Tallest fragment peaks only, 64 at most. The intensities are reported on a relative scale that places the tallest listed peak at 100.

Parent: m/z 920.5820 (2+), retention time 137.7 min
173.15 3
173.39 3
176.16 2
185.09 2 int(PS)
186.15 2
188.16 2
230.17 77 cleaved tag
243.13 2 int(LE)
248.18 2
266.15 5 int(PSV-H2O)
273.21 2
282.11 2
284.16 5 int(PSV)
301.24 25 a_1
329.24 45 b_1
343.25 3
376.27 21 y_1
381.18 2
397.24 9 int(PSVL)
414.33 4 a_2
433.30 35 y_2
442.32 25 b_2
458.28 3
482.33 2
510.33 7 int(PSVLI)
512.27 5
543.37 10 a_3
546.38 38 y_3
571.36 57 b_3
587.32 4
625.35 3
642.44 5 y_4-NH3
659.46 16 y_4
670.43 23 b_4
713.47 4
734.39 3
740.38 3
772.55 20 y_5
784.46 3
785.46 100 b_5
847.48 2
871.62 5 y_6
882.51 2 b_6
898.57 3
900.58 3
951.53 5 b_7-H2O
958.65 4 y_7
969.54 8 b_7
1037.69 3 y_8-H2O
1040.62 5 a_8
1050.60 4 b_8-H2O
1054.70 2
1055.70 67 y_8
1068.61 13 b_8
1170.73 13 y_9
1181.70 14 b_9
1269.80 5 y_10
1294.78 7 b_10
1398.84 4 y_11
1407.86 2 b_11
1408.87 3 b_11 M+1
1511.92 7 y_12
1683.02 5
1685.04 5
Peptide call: (tmt)-VLEVDPSVLILGK(tmt) 0.99
Mods: a TMT 6/10/11-plex tag on the N-terminus and a TMT 6/10/11-plex tag on K13; Molecular formula: C80[13C]8H152N16[15N]2O23; Theoretical neutral mass: 1839.1487 Da; Intensity explained: 91%; Bonds covered: 12 of 12

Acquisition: Taxon: Drosophila melanogaster. Cleaved with trypsin. Instrument = Orbitrap Fusion; fragmentation = HCD.